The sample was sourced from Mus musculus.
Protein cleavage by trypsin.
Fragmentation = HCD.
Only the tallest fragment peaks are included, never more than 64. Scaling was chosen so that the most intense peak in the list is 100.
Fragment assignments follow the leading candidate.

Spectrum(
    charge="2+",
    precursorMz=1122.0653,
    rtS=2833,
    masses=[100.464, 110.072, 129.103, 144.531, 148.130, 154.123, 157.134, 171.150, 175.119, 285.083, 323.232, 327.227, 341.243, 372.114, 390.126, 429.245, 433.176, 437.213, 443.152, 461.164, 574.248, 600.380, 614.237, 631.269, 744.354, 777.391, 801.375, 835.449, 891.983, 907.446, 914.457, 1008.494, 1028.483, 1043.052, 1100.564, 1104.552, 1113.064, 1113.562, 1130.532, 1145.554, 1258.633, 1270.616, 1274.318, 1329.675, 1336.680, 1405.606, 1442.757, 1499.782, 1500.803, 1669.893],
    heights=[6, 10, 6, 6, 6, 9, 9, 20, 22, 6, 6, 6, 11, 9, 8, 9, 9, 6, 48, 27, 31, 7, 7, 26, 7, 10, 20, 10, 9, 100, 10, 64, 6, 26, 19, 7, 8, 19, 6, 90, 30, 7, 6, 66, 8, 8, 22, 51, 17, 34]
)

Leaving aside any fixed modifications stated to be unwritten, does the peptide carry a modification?
Yes, modified as follows: carbamylation on the N-terminus and carbamidomethylation on C16.

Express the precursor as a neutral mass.
2242.116 Da, found by subtracting 1.00728 from the m/z and multiplying the difference by 2.

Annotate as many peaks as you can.
110.07: imm. H; 175.12: y1; 285.08: b3-H2O; 372.11: b4-H2O; 390.13: b4; 443.15: b5-H2O; 461.16: b5; 574.25: b6; 631.27: b7; 744.35: b8; 801.38: b9; 835.45: y15 2+; 891.98: y16 2+; 907.45: y7; 914.46: b10; 1008.49: y8; 1043.05: y20 2+; 1113.06: parent-H2O 2+; 1113.56: parent-NH3 2+; 1145.55: y9; 1258.63: y10; 1329.68: y11; 1336.68: b14; 1442.76: y12; 1499.78: y13; 1669.89: y15

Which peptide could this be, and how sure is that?
[+43.0058]-DSGSALGLGIALHTPC[+57.0215]YAQIR, strong